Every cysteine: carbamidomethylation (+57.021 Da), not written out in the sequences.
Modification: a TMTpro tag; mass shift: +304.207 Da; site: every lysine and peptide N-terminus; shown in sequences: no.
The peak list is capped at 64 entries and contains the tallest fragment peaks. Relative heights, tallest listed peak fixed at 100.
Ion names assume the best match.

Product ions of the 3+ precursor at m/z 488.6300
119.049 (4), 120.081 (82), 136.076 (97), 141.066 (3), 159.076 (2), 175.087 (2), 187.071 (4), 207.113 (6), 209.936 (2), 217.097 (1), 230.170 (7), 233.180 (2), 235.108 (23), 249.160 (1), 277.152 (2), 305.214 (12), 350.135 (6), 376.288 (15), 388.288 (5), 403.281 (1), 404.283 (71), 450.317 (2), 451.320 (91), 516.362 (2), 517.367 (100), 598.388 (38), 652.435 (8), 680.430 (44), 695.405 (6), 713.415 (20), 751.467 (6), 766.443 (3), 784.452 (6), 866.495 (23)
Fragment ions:
m/z 451.320: y1
m/z 598.388: y2
m/z 713.415: y3
m/z 784.452: y4
m/z 404.283: b1
m/z 517.367: b2
m/z 680.430: b3
m/z 751.467: b4
m/z 866.495: b5
m/z 695.405: y3-18
m/z 766.443: y4-18
m/z 376.288: a1
m/z 652.435: a3
m/z 159.076: int. AD-28
m/z 187.071: int. AD
m/z 207.113: int. YA-28
m/z 235.108: int. YA
m/z 249.160: int. IY-28
m/z 277.152: int. IY
m/z 350.135: int. YAD
m/z 120.081: immonium F
m/z 136.076: immonium Y
m/z 305.214: cleaved tag
Peptide call: VIYADFK
Assignment confidence: high
Modified residues: only the fixed ones
Elemental formula: C58[13C]14H112N10[15N]4O17
Calculated mass: 1462.8681 Da
Precursor error: +0.1 ppm
Cleavages seen: 6 of 6
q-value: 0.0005
Source protein: Myosin heavy chain, cardiac muscle isoform isoform X3 (LOC103050634, A0A9F2QWV4)
Protein positions: 803-809
Protein's organism: Python bivittatus

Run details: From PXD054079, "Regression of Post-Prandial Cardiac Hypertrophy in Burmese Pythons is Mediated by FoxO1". The sample analysed here came from Python bivittatus. Sample details: material: heart ventricle tissue; mixed: pooled feeding timepoints (TMT multiplex). Cleaved with trypsin. MS instrument: Q Exactive HF-X. These are deconvoluted peaks, so an ion of higher charge, the precursor included, can appear at its 1+ m/z.